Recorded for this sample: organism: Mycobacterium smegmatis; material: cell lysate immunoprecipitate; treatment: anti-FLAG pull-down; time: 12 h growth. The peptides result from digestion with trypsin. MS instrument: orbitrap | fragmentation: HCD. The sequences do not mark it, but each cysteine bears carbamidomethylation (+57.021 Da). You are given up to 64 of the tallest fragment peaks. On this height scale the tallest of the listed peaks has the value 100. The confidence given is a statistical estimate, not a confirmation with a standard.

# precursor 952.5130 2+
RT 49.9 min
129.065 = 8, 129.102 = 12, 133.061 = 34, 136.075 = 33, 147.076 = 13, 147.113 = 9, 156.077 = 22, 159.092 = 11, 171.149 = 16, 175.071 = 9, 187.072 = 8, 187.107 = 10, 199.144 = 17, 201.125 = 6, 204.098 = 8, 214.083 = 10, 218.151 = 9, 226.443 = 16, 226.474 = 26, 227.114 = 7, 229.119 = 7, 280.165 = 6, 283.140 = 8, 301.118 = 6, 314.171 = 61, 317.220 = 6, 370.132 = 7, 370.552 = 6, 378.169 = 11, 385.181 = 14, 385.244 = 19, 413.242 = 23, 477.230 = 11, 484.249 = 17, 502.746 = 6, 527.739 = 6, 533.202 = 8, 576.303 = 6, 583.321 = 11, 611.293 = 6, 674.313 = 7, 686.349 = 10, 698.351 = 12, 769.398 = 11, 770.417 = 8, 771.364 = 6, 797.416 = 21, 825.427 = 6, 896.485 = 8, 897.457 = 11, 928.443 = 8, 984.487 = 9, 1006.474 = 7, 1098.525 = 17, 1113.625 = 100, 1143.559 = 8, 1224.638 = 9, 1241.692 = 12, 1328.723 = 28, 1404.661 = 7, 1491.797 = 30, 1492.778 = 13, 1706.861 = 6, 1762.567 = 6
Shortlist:
1) VVDVYSQPEWTALVVAK (0.99)
Modifications: none | Monoisotopic mass: 1903.0091 Da | Explained intensity: 47% | Bonds covered: 9 of 16 | Observed mass: 1903.011 Da | Order not fixed by the main ion series: P8-V14
Ions assigned: 129.102: y1-H2O, 136.075: Y immonium, 147.113: y1, 159.092: W immonium, 171.149: a2, 199.144: b2, 201.125: y2-NH3, 218.151: y2, 314.171: b3, 317.220: y3, 378.169: DVY internal, 385.244: a4, 413.242: b4, 576.303: b5, 698.351: PEWTAL internal, 1113.625: y10, 1241.692: y11, 1328.723: y12, 1491.797: y13